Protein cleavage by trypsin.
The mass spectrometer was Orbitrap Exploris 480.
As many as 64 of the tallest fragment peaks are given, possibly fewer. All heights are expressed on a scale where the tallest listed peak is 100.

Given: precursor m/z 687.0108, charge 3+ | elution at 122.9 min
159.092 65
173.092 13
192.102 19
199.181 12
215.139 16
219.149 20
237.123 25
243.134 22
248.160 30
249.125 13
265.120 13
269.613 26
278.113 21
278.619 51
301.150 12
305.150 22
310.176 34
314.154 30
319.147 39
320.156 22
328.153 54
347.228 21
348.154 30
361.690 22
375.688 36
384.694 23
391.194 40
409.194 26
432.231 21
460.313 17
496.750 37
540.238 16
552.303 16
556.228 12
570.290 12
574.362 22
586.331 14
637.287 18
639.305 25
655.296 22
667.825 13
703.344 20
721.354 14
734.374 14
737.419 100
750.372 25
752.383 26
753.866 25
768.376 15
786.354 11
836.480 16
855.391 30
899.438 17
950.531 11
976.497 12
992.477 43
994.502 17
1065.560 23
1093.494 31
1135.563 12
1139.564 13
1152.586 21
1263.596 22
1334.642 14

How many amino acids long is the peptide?
It has 17 residues.

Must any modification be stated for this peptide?
None to report.

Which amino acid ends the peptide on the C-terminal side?
That is lysine (K).

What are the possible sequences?
#1 YTTIQNWSDNVYNLVTK, probability 99%

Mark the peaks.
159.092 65 immonium W
173.092 13 ?
192.102 19 ?
199.181 12 ?
215.139 16 ?
219.149 20 ?
237.123 25 a2
243.134 22 ?
248.160 30 y2
249.125 13 ?
265.120 13 b2
269.613 26 ?
278.113 21 ?
278.619 51 ?
301.150 12 ?
305.150 22 ?
310.176 34 ?
314.154 30 ?
319.147 39 ?
320.156 22 ?
328.153 54 ?
347.228 21 y3
348.154 30 b3-H2O
361.690 22 ?
375.688 36 ?
384.694 23 ?
391.194 40 ?
409.194 26 ?
432.231 21 ?
460.313 17 y4
496.750 37 ?
540.238 16 ?
552.303 16 ?
556.228 12 ?
570.290 12 ?
574.362 22 y5
586.331 14 ?
637.287 18 ?
639.305 25 ?
655.296 22 ?
667.825 13 ?
703.344 20 b6-H2O
721.354 14 b6
734.374 14 ?
737.419 100 y6
750.372 25 ?
752.383 26 ?
753.866 25 ?
768.376 15 ?
786.354 11 ?
836.480 16 y7
855.391 30 ?
899.438 17 ?
950.531 11 y8
976.497 12 ?
992.477 43 ?
994.502 17 ?
1065.560 23 y9
1093.494 31 ?
1135.563 12 y10-NH3
1139.564 13 ?
1152.586 21 y10
1263.596 22 ?
1334.642 14 ?

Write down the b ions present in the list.
b2 and b6.